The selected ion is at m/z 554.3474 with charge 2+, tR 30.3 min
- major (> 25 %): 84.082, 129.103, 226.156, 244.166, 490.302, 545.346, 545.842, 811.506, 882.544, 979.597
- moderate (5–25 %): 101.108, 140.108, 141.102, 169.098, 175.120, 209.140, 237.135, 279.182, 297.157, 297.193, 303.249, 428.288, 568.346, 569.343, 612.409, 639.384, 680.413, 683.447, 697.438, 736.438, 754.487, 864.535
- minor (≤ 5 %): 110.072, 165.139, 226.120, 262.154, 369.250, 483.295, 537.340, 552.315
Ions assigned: 244.17 is y2, 428.29 is y3, 612.41 is y4, 683.45 is y5, 754.49 is y6, 811.51 is y7, 882.54 is y8, 979.60 is y9, 490.30 is y9²⁺, 226.16 is b2, 297.19 is b3, 680.41 is b7, 864.54 is b8, 129.10 is y1-H2O, 279.18 is b3-H2O, 101.11 is a1, 545.35 is p-H2O²⁺, 545.84 is p-NH3²⁺, 141.10 is internal-PA-CO, 169.10 is internal-PA, 226.12 is internal-PAG, 297.16 is internal-PAGA, 369.25 is internal-K(+56.03)K(+56.03), 537.34 is internal-AK(+56.03)K(+56.03)P, 552.32 is internal-PAGAAK(+56.03), 84.08 is imm. K-NH3
Rank 1: KPAGAAK(+56.03)K(+56.03)PK
Confidence: 90%
Chemical formula: C51H90N14O13
Precursor mass error: -0.8 ppm
Cleavages seen: 8 of 9

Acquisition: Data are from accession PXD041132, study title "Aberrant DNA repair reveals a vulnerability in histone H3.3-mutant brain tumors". Sample origin: Homo sapiens. The study asks how pediatric glioma histone H3.3 mutations (K27M, G34R, G34V) affect histone modifications alongside aberrant DNA repair. U2OS cells expressing SNAP-tagged wild-type or mutant H3.3 were extracted, and histone bands were profiled for post-translational modifications by label-free LC-MS/MS, with solvent blanks included. Recorded for this sample: strain: U2OS; material: cells (histone gel bands from total extract). Peptides were generated by digestion with trypsin. MS instrument: Q Exactive HF | fragmentation: HCD.